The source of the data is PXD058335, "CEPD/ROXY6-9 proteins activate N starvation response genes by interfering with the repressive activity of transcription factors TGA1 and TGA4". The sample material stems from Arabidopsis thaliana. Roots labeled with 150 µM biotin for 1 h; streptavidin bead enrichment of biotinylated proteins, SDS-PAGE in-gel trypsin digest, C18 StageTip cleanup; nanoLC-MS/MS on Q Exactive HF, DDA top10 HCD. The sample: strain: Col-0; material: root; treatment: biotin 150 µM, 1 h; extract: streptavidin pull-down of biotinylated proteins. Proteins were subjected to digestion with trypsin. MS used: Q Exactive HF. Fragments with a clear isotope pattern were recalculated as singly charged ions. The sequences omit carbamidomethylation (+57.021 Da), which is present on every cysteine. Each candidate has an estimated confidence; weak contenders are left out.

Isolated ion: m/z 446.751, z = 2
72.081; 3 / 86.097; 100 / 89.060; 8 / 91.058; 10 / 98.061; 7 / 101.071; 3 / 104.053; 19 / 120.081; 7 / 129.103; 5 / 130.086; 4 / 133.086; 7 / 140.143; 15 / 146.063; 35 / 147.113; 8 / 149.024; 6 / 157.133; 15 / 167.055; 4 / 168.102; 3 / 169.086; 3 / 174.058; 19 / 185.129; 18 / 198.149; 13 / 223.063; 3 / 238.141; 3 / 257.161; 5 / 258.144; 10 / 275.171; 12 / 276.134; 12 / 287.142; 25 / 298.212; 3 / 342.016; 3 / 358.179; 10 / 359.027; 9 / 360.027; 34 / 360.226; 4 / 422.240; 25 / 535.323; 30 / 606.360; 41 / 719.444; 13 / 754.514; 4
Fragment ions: y(1) at 147.113, y(2) at 275.171, y(3) at 422.240, y(4) at 535.323, y(5) at 606.360, y(6) at 719.444, y(6)++ at 360.226, b(1) at 174.058, b(2) at 287.142, b(3) at 358.179, y(1)-H2O at 129.103, y(1)-NH3 at 130.086, y(2)-H2O at 257.161, y(2)-NH3 at 258.144, a(1) at 146.063, int LA-CO at 157.133, int LA at 185.129, int FQ at 276.134, int LAI at 298.212, imm L/I at 86.097, imm Q at 101.071, imm M at 104.053, imm F at 120.081
Proposed peptides:
  [Acetyl]-MLAIFQK - 0.99
Chemical formula: C42H69N9O10S
Calculated mass: 891.4888 Da
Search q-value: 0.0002
Measured neutral mass: 891.487 Da